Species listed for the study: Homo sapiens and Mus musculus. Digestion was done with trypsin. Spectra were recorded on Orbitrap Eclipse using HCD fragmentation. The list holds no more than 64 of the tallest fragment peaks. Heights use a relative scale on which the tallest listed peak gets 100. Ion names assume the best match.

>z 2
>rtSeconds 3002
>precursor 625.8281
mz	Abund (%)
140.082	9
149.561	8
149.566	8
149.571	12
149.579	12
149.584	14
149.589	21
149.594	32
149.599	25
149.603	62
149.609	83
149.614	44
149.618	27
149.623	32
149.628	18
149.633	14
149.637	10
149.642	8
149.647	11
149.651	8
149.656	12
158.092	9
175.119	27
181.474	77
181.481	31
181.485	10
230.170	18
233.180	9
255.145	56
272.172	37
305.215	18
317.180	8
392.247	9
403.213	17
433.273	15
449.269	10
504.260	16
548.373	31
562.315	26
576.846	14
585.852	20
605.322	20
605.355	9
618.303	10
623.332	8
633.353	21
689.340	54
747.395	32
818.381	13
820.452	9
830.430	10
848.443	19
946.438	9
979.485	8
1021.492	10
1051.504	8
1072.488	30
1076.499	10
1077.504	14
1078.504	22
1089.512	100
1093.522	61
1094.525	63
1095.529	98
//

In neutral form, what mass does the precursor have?
In daltons, 1249.642, from (m/z − 1.00728) × 2.

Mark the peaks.
175.12 y1
272.17 y2
403.21 y3
504.26 y4
618.30 y5
689.34 y6
818.38 y7
433.27 b1
562.32 b2
633.35 b3
747.40 b4
848.44 b5
979.49 b6
158.09 y1-NH3
255.15 y2-NH3
830.43 b5-H2O
605.36 a3
820.45 a5
305.22 cleaved tag

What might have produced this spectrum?
(+304.21)-QEANTMPR
Match probability: 0.99

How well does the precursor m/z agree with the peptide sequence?
From the calculated m/z, 625.8278, an error of +0.5 ppm follows.

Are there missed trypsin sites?
There are none.